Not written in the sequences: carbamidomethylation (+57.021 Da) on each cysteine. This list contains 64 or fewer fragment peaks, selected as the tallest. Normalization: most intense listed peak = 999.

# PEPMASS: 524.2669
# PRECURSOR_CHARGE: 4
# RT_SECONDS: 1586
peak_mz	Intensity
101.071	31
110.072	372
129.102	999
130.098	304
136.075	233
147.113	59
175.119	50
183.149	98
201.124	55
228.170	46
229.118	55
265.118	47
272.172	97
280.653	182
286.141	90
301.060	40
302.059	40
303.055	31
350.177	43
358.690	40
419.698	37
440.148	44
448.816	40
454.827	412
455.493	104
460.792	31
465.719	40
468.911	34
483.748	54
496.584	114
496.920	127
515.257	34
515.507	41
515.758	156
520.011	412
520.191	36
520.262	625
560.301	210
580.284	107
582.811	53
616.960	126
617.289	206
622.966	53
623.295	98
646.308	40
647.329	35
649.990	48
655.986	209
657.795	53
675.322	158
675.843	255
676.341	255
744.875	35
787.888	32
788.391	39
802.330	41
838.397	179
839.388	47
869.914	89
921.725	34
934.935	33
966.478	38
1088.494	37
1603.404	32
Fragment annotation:
* 110.072 = Imm-H
* 136.075 = Imm-Y
* 175.119 = y1
* 228.170 = b2
* 272.172 = y2
* 280.653 = y4(2+)
* 286.141 = internal-GEV
* 419.698 = y6(2+)
* 465.719 = b8(2+)
* 483.748 = y7(2+)
* 496.584 = y12(3+)
* 496.920 = y12(3+) iso1
* 515.257 = b9(2+)
* 520.011 = precursor-NH3(4+)
* 520.262 = precursor-NH3(4+) iso1
* 560.301 = y4
* 582.811 = y9(2+)
* 622.966 = y15(3+)
* 623.295 = y15(3+) iso1
* 647.329 = y10(2+)
* 655.986 = y16(3+)
* 675.322 = y5
* 675.843 = y11(2+)
* 676.341 = y11(2+) iso1
* 787.888 = y13(2+)
* 788.391 = y13(2+) iso1
* 838.397 = y6
* 839.388 = b14-NH3(2+)
* 966.478 = y7
Rank 1: KVEYSHGEVVKYDCKPR 99%
Chemical formula: C92H144N26O28S | Precursor error: +1.0 ppm | Bond coverage: 14 of 16 | Protein: Complement factor H (Cfh, P06909) | Residues: 645-661 | Organism: Mus musculus | Precursor neutral mass: 2093.038 Da | Order taken from the database: E3-Y4, C14-K15

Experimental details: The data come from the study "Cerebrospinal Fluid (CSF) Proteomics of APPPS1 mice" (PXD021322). Species: Mus musculus. Conditions of this sample: material: cerebrospinal fluid; time: adult. Digestion of the proteins employed trypsin. Instrument: Q Exactive (fragmentation by HCD).